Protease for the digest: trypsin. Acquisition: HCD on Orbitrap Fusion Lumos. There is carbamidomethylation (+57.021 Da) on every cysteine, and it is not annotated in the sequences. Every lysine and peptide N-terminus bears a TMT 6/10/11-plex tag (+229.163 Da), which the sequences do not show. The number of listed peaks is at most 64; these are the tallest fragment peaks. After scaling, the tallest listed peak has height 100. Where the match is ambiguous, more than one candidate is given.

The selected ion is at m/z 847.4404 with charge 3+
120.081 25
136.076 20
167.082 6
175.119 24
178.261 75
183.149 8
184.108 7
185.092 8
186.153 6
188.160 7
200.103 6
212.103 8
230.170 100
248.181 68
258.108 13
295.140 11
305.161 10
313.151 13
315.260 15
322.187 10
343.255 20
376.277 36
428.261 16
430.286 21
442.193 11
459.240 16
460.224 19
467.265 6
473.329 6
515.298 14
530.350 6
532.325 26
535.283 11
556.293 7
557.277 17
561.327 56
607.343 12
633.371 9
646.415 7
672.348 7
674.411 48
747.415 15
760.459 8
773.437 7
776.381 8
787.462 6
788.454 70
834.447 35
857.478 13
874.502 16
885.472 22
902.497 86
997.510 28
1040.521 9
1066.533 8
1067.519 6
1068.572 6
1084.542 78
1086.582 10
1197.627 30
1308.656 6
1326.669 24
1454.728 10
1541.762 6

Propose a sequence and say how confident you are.
ISMINNPSQEISYSNTPIFR
Confidence in the match: very high
Runners-up: none found

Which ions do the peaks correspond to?
120.081 F immonium
136.076 Y immonium
167.082 int. PS-H2O
175.119 y1
184.108 int. NP-CO
185.092 int. PS
212.103 int. NP
230.170 intact tag
258.108 int. QE
295.140 int. PSQ-H2O
305.161 y2-NH3
313.151 int. PSQ
315.260 a1
322.187 y2
343.255 b1
430.286 b2
442.193 int. PSQE
515.298 y4-NH3
532.325 y4
561.327 b3
633.371 y5
646.415 a4
674.411 b4
747.415 y6
760.459 a5
788.454 b5
834.447 y7
874.502 a6
885.472 b6-NH3
902.497 b6
997.510 y8
1066.533 y9-H2O
1067.519 y9-NH3
1068.572 b8-H2O
1084.542 y9
1086.582 b8
1197.627 y10
1308.656 y11-H2O
1326.669 y11
1454.728 y12
1541.762 y13